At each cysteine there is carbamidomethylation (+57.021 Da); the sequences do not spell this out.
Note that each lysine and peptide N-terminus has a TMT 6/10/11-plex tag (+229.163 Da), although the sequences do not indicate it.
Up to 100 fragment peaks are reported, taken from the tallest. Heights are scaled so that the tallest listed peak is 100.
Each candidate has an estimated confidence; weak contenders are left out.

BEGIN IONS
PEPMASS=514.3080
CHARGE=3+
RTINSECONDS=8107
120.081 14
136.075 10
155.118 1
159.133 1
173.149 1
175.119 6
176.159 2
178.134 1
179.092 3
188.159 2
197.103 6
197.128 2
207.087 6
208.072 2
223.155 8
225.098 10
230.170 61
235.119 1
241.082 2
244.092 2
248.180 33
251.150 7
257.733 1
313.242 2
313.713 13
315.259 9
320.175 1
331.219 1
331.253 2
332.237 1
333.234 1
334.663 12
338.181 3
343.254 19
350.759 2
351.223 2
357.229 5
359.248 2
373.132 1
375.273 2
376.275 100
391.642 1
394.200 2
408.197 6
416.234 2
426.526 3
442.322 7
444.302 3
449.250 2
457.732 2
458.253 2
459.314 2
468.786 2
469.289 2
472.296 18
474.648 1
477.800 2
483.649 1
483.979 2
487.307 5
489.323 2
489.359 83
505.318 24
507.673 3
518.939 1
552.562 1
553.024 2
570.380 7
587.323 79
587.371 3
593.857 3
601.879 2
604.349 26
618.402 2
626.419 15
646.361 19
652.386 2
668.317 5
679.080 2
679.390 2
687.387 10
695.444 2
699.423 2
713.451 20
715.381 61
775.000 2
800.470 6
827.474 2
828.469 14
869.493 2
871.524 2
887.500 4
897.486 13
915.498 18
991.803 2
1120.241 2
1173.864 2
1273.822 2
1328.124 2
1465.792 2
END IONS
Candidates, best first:
1) LEDQLSHLK (confident)
Elemental formula: C63[13C]8H119N15[15N]2O20
Precursor mass error: -0.3 ppm
Cleavages seen: 8 of 8
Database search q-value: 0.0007
Taxon: Homo sapiens
Neutral mass: 1539.902 Da
Stretches of unproven order: none
Assigned peaks: 376.275 y1, 489.359 y2, 626.419 y3, 313.713 y3++, 713.451 y4, 357.229 y4++, 477.800 y6++, 343.254 b1, 472.296 b2, 587.323 b3, 715.381 b4, 828.469 b5, 915.498 b6, 359.248 y1-NH3, 695.444 y4-H2O, 469.289 y6-NH3++, 897.486 b6-H2O, 315.259 a1, 444.302 a2, 687.387 a4, 800.470 a5, 887.500 a6, 197.103 internal SH-CO, 207.087 internal SH-H2O, 223.155 internal HL-CO, 225.098 internal SH, 244.092 internal DQ, 251.150 internal HL, 338.181 internal LSH, 373.132 internal EDQ, 230.170 intact tag

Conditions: Taxon: Homo sapiens. Sample details: material: lung tissue; clinical group: never-smoker lung adenocarcinoma without EGFR or ALK alteration; extract: tryptic peptides, high-pH reversed-phase fraction, global proteome; fraction: 19. The enzyme used for digestion was trypsin. These are HCD spectra acquired on Q Exactive.